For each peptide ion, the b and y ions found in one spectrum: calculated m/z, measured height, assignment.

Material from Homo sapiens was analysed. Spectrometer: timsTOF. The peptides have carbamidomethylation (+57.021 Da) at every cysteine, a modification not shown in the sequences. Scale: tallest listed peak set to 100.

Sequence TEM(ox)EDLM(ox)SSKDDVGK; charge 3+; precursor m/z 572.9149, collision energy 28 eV
303.203	24	y3
378.133	21	b3
418.211	16	y8 2+
418.230	16	y4
491.729	18	y9 2+
507.176	10	b4
533.257	14	y5
548.271	33	y10 2+
592.744	11	b10 2+
605.785	24	y11 2+
622.203	15	b5
661.352	10	y6
670.306	44	y12 2+
735.287	8	b6
743.824	100	y13 2+
748.384	25	y7
808.345	10	y14 2+
835.416	16	y8
882.322	11	b7
982.451	9	y9
1095.535	10	y10
1184.481	7	b10
1210.562	9	y11
1339.605	11	y12

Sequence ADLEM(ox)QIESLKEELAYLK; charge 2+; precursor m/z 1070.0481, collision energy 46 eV
423.260	49	y3
429.198	100	b4
607.381	63	y5
704.292	81	b6
736.424	80	y6
817.376	23	b7
865.467	73	y7
946.419	50	b8
993.562	50	y8
1106.646	38	y9
1146.535	64	b10

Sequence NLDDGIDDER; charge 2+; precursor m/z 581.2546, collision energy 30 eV
228.134	48	b2
343.161	41	b3
419.188	46	y3
458.188	34	b4
515.210	26	b5
534.215	55	y4
628.294	32	b6
647.299	33	y5
704.321	57	y6
819.348	50	y7
934.375	100	y8
1047.459	14	y9

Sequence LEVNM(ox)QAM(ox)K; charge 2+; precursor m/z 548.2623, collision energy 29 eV
243.134	36	b2
294.148	17	y2
342.202	6	b3
365.185	17	y3
493.244	42	y4
603.281	20	b5
640.279	5	y5
754.322	100	y6
853.391	49	y7
949.412	4	b8
982.433	24	y8

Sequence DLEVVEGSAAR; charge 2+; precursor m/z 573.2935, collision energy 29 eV
358.161	15	b3
461.247	60	y5
590.289	50	y6
689.358	100	y7
788.426	37	y8
917.469	41	y9

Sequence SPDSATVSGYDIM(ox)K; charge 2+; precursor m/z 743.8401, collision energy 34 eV
300.119	95	b3
387.151	82	b4
458.188	58	b5
658.304	49	b7
742.344	50	y6
745.336	100	b8
829.376	79	y7
928.444	94	y8
1029.492	84	y9
1080.448	62	b11
1100.529	30	y10
1187.561	55	y11

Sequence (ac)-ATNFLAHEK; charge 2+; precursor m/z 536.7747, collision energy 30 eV
329.146	31	b3
413.214	79	y3
476.214	79	b4
484.251	100	y4
589.298	13	b5
597.336	79	y5
744.404	90	y6
858.447	78	y7
926.437	57	b8
959.495	66	y8

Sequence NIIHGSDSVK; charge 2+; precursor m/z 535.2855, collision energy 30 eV
333.213	35	y3
478.277	50	b4
535.272	59	y5
535.299	59	b5
592.294	34	y6
729.353	100	y7
842.437	34	y8

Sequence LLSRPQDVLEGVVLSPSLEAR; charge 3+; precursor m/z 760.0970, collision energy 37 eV
336.687	30	y6 2+
375.199	22	y3
380.203	51	y7 2+
405.727	15	b7 2+
455.261	34	b8 2+
470.309	19	b4
486.280	43	y9 2+
488.283	41	y4
511.803	40	b9 2+
567.361	17	b5
575.315	26	y5
576.325	40	b10 2+
604.835	100	b11 2+
654.370	38	b12 2+
672.367	17	y6
685.388	29	y13 2+
703.904	57	b13 2+
759.400	43	y7
803.962	35	b15 2+
810.447	23	b7
872.484	100	y8
909.515	25	b8
971.552	66	y9
1022.599	37	b9
1026.558	22	y19 2+
1052.586	15	b20 2+
1070.620	31	y10
1127.642	9	y11
1151.642	4	b10
1208.663	12	b11
1256.684	3	y12
1307.732	30	b12
1406.800	19	b13
1606.916	11	b15